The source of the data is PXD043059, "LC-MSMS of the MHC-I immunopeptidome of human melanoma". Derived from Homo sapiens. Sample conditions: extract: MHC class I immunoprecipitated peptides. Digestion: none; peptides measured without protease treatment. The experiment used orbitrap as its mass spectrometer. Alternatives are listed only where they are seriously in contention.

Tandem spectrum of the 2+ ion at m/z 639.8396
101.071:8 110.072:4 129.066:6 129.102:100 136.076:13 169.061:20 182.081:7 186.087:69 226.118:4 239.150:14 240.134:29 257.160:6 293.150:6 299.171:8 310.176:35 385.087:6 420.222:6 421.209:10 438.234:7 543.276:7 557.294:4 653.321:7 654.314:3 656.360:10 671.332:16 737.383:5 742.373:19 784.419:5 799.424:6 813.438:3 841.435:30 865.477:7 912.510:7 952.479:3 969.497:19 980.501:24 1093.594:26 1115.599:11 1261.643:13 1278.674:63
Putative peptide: GQIDKEAVQKY
Confidence: 99%
Close rivals: none in contention
Monoisotopic mass: 1277.6616 Da
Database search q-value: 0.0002
Source protein: ATP-dependent 6-phosphofructokinase, platelet type (PFKP, Q01813)
Residues: 152-162
Species: Homo sapiens
Precursor neutral mass: 1277.665 Da
Interpreted peaks:
- y1, 182.081
- y2, 310.176
- y3, 438.234
- y6, 737.383
- y7, 865.477
- y8, 980.501
- y9, 1093.594
- b2, 186.087
- b3, 299.171
- b6, 671.332
- b7, 742.373
- b8, 841.435
- b9, 969.497
- y2-NH3, 293.150
- y3-H2O, 420.222
- y3-NH3, 421.209
- b2-NH3, 169.061
- b6-H2O, 653.321
- b6-NH3, 654.314
- b9-NH3, 952.479
- precursor, 1278.674
- int(QK), 257.160
- immonium Q, 101.071
- immonium Y, 136.076